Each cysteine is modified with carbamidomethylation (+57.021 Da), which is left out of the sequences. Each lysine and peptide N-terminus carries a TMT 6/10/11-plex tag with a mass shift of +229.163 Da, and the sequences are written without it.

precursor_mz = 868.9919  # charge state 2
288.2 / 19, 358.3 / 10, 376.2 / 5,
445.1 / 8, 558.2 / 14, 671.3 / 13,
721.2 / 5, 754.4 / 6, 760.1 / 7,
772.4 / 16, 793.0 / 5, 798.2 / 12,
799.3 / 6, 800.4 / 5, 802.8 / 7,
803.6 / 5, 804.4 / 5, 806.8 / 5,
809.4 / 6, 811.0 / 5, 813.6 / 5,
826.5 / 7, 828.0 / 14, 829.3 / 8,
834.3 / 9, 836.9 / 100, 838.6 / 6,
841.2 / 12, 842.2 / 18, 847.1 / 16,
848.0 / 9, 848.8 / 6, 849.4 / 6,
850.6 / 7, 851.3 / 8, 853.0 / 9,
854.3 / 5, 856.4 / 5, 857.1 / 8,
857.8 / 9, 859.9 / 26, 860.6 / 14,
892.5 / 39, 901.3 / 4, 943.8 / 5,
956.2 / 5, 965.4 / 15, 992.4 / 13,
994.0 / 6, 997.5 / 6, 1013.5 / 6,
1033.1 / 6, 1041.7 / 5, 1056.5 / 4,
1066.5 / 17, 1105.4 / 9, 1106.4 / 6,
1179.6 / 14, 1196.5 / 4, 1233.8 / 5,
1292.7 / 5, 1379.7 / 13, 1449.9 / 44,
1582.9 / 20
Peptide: QSLLTGYIQTDLR
Match confidence: confident, 99%
Could also be: none close
Theoretical neutral mass: 1735.9671 Da
Mass error: +1.2 ppm
Bond coverage: 10 of 12
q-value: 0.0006
Neutral mass: 1735.969 Da
Ion assignments: {"288.2": "y2", "358.3": "b1", "445.1": "b2", "558.2": "b3", "671.3": "b4", "754.4": "b5-18", "772.4": "b5", "829.3": "b6", "859.9": "precursor-18^2", "965.4": "y8", "992.4": "b7", "1066.5": "y9", "1105.4": "b8", "1106.4": "b8 iso1", "1179.6": "y10", "1233.8": "b9", "1292.7": "y11", "1379.7": "y12", "1449.9": "b11"}

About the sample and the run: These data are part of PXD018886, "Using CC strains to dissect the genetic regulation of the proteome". organism=Mus musculus. Sample details: material: liver; strain: Collaborative Cross inbred strains (mixed); mixed: 10 Collaborative Cross mice of both sexes plus pooled reference channel. Peptides were produced with trypsin as the protease. The spectra come from Orbitrap Fusion Lumos, and fragmentation was by CID. The fragment scans are low resolution (about ±0.5 m/z).